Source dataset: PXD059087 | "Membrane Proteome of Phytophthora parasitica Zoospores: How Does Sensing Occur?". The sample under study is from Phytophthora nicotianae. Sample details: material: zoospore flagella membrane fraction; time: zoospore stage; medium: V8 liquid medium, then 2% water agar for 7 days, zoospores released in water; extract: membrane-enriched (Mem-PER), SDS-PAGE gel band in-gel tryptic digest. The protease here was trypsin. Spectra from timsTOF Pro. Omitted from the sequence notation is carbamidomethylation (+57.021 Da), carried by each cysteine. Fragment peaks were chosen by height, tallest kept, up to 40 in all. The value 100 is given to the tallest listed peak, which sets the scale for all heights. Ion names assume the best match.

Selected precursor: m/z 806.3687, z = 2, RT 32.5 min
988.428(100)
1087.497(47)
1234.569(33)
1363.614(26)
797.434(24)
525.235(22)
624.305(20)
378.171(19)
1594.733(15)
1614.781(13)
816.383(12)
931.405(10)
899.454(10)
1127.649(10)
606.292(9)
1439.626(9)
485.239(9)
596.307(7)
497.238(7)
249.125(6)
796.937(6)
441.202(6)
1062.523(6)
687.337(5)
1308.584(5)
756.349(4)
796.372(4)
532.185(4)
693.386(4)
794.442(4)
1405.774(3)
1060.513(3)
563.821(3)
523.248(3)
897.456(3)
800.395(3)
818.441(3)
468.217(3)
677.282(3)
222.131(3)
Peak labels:
| m/z | ion |
|---|---|
| 687.337 | y5 |
| 816.383 | y6 +E |
| 931.405 | y7 +D |
| 988.428 | y8 +G |
| 1087.497 | y9 +V |
| 1234.569 | y10 +F |
| 1363.614 | y11 +E |
| 249.125 | b2 +TF |
| 378.171 | b3 +E |
| 525.235 | b4 +F |
| 624.305 | b5 +V |
| 606.292 | b5-18 |
| 497.238 | a4 |
| 596.307 | a5 |
Peptide: TFEFVGDEEFTYK
Confidence: secure, 99%
PTMs: none | Theoretical neutral mass: 1610.7141 Da | Mass error: +5.5 ppm | Intensity explained: 67% | Bonds covered: 7 of 12 | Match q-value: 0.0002 | Order not fixed by the main ion series: T1-F2, E9-K13